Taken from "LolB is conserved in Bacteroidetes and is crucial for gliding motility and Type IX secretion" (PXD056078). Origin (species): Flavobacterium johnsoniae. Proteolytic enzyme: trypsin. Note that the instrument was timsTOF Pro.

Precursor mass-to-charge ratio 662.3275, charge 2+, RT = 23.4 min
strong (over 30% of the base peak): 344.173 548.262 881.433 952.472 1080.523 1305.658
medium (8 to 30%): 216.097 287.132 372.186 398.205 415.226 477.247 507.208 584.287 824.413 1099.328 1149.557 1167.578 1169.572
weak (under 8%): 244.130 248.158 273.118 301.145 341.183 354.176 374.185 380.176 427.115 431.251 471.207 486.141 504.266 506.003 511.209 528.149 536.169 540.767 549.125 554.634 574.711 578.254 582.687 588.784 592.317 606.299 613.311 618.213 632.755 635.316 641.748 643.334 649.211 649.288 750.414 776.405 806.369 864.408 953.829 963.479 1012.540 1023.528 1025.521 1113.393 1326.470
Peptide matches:
  GVSGAAGYIADNTK - near certain, 99%
Modifications: none | Chemical formula: C56H90N16O21 | Monoisotopic mass: 1322.6466 Da | Error: -4.7 ppm | Cleavages seen: 8 of 13 | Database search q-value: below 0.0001 | Protein's organism: Flavobacterium johnsoniae | Precursor neutral mass: 1322.640 Da
Peak assignments:
m/z 216.097: internal NT
m/z 244.130: b3
m/z 248.158: y2
m/z 287.132: internal SGAA
m/z 301.145: b4
m/z 354.176: b5-H2O
m/z 372.186: b5
m/z 540.767: y11++
m/z 548.262: y5
m/z 584.287: y12++
m/z 643.334: y6-H2O
m/z 776.405: b9
m/z 824.413: y7
m/z 864.408: y8-NH3
m/z 881.433: y8
m/z 952.472: y9
m/z 1023.528: y10
m/z 1080.523: y11
m/z 1149.557: y12-H2O
m/z 1167.578: y12